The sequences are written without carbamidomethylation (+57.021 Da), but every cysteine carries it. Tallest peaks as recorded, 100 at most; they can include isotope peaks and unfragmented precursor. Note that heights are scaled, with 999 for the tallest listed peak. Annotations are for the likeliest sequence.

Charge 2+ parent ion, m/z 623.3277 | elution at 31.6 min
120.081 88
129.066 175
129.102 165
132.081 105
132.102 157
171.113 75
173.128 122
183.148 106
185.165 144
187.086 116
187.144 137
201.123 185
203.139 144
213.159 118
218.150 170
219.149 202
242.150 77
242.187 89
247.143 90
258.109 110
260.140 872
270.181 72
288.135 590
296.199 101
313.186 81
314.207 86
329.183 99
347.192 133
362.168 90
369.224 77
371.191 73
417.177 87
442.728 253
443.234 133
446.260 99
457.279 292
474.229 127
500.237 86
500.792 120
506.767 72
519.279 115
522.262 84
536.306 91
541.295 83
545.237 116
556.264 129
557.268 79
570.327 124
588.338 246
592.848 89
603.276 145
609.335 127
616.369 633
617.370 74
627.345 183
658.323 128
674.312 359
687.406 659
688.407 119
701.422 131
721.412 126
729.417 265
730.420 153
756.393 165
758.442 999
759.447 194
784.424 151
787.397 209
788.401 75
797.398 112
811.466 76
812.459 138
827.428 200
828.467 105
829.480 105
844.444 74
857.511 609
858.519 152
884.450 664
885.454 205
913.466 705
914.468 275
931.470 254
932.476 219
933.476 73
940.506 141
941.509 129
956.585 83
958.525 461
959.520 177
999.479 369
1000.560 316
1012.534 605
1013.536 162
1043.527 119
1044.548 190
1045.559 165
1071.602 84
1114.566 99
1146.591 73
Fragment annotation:
132.102 y1 +L
203.139 y2 +A
588.338 y5 +KQE
701.422 y6 +L
958.525 y8 +EQ
288.135 b2 +TW
417.177 b3 +E
545.237 b4 +Q
658.323 b5 +L
1043.527 b8 +KQE
522.262 b8^2
1114.566 b9 +A
570.327 y5-H2O
811.466 y7-H2O
812.459 y7-NH3
940.506 y8-H2O
260.140 a2
371.191 internal-EQL
941.509 y8-H2O isotope
959.520 y8 isotope
Match: TWEQLKQEAL
Certainty: 99%
Modified residues: none | Formula: C56H88N14O18 | Monoisotopic mass: 1244.6401 Da | Intensity explained: 21% | Bond coverage: 6 of 9 | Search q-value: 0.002 | Protein: Putative ABC transporter-binding protein (FEAC_27220, A0A0D8FQH5) | Location: 185-194 | Order not shown by the fragments: T1-W2, K6-E8

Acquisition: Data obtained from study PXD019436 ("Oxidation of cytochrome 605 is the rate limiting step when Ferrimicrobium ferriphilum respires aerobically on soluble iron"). The analysed material came from Ferrimicrobium acidiphilum DSM 19497. Sample details: strain: DSM 19497; material: cells. Cleavage enzyme: trypsin. Data were collected with HCD fragmentation on Orbitrap Fusion.